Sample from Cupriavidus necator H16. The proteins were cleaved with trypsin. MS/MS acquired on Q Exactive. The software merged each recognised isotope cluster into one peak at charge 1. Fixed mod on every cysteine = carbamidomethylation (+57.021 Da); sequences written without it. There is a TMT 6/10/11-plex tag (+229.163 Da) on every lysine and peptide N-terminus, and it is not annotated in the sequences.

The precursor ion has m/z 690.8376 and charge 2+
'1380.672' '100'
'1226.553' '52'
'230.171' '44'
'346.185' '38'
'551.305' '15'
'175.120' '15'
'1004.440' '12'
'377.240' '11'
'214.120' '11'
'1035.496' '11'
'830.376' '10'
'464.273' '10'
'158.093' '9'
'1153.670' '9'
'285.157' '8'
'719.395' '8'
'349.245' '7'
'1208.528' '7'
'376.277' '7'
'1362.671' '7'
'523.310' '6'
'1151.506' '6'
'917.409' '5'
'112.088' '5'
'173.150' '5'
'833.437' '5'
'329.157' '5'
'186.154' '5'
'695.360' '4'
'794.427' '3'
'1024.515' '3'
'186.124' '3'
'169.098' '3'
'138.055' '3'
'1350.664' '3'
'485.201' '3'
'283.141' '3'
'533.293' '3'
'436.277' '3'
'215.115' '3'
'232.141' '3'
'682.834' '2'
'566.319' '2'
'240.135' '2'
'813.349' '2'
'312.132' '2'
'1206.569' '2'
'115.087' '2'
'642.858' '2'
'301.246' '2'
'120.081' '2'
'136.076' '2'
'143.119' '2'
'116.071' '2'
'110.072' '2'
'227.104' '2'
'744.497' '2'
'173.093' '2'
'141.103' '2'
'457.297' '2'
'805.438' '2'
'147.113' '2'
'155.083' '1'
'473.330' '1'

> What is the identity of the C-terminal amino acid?
Arginine, symbol R.

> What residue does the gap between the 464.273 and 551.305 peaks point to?
The gap is 87.032, which matches serine (S), residue mass 87.032.

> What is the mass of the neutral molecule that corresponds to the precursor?
With 1.00728 as the proton mass, (m/z − 1.00728) × 2 = 1379.661 Da.

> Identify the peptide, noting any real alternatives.
1) FSSPANSDNGR: confident

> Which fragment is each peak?
ion	m/z
y(1)	175.120
y(2)	232.141
y(3)	346.185
y(8)	830.376
y(9)	917.409
y(10)	1004.440
b(1)	377.240
b(2)	464.273
b(3)	551.305
b(5)	719.395
b(6)	833.437
b(8)	1035.496
b(10)	1206.569
y(1)-NH3	158.093
y(2)-NH3	215.115
y(3)-NH3	329.157
y(8)-NH3	813.349
b(3)-H2O	533.293
a(1)	349.245
a(2)	436.277
a(3)	523.310
a(6)	805.438
parent	1380.672
internal-PAN	283.141
internal-PANSD	485.201
imm R-NH3	112.088
imm F	120.081
tag ion	230.171

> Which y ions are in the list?
y1, y2, y3, y8, y9 and y10.

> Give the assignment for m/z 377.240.
Ion b(1) is the peak at m/z 377.240: the first residue (F), charge 1+.

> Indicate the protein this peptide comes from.
Aspartate--tRNA(Asp/Asn) ligase (aspS, Q0KEG8), residues 312 to 322.

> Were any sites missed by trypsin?
No site was missed.